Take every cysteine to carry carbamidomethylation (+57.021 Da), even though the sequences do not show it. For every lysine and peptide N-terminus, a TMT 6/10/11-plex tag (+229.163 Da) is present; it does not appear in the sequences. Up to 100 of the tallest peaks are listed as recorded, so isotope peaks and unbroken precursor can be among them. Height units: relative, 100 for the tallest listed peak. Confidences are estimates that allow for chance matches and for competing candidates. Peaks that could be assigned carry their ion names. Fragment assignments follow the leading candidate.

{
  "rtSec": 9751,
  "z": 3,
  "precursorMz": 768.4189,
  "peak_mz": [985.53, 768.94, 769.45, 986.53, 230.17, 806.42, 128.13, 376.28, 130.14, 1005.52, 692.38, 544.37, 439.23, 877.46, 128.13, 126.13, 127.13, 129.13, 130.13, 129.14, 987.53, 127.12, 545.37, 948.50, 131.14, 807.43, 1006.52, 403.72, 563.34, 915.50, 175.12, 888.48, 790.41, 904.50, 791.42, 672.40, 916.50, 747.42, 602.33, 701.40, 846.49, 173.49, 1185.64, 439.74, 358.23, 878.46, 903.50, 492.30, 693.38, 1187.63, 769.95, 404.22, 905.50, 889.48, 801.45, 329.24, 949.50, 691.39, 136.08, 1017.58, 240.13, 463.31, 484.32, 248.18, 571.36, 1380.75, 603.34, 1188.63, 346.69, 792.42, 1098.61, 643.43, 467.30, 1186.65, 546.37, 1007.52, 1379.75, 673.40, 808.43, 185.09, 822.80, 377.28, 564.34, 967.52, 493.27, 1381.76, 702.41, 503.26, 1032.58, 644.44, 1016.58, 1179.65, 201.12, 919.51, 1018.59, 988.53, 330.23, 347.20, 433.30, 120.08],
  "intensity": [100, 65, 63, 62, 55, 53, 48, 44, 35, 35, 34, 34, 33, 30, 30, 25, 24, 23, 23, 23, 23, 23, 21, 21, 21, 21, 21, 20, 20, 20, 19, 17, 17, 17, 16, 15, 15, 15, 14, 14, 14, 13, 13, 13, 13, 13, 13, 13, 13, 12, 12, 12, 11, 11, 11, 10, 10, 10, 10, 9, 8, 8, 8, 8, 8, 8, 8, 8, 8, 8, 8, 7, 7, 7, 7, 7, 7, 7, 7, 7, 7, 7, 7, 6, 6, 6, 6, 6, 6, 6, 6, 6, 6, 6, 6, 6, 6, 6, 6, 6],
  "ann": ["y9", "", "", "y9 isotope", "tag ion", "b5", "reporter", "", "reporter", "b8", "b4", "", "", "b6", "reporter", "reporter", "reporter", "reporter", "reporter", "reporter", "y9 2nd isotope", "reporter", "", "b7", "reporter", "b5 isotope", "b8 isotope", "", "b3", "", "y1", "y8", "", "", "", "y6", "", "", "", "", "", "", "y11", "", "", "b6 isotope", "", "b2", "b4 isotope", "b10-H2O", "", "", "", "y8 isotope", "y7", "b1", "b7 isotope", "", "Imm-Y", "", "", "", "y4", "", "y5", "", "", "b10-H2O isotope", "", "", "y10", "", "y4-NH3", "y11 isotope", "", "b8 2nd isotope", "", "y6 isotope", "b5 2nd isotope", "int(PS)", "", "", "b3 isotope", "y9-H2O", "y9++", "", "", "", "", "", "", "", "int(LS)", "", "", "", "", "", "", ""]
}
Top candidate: VYAENAAGLSLPSETSPLVR (99%)
PTMs: only the fixed ones; Formula: C99[13C]4H168N25[15N]O33; Backbone bonds with an ion: 17 of 19; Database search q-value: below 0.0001; Residues the ladder does not order: P17-V19

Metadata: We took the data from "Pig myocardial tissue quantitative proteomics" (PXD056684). Organism: Sus scrofa domesticus. The proteins had been digested by trypsin. Which instrument and fragmentation? Orbitrap Fusion and HCD.